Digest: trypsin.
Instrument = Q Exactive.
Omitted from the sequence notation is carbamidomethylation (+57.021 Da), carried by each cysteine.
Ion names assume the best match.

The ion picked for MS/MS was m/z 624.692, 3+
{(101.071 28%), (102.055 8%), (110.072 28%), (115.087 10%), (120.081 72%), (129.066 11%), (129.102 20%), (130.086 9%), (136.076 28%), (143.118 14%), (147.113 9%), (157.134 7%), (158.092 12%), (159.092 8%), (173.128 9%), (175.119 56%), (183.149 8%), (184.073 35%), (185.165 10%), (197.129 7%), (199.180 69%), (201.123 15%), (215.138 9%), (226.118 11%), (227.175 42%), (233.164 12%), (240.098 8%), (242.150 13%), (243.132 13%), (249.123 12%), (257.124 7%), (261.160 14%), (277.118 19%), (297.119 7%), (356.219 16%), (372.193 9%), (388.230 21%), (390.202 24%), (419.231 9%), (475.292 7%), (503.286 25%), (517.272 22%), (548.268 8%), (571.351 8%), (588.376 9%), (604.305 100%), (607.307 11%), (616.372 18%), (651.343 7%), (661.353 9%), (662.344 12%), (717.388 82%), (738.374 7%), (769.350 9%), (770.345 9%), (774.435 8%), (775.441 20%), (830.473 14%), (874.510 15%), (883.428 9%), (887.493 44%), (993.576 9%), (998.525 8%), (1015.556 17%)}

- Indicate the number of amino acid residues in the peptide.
  Residues: 16.

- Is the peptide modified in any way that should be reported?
  No reportable modification.

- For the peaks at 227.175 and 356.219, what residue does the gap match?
  The spacing of 129.044 matches glutamate (E), whose residue mass is 129.043.

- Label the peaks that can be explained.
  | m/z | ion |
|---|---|
| 175.119 | y1 |
| 388.230 | y3 |
| 517.272 | y4 |
| 604.305 | y5 |
| 717.388 | y6 |
| 830.473 | y7 |
| 887.493 | y8 |
| 1015.556 | y9 |
| 227.175 | b2 |
| 356.219 | b3 |
| 503.286 | b4 |
| 616.372 | b5 |
| 158.092 | y1-NH3 |
| 998.525 | y9-NH3 |
| 199.180 | a2 |
| 475.292 | a4 |
| 588.376 | a5 |
| 173.128 | LS-CO internal |
| 201.123 | LS internal |
| 215.138 | LE-CO internal |
| 233.164 | FL-CO internal |
| 242.150 | LQ internal |
| 243.132 | LE internal |
| 249.123 | EF-CO internal |
| 257.124 | QQ internal |
| 261.160 | FL internal |
| 277.118 | EF internal |
| 372.193 | LEF-H2O internal |
| 390.202 | LEF internal |
| 101.071 | immonium Q |
| 102.055 | immonium E |
| 120.081 | immonium F |

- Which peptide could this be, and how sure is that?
  - LLEFLLQQGLLSENVR (confident, 99%)

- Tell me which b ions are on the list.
  b2, b3, b4 and b5.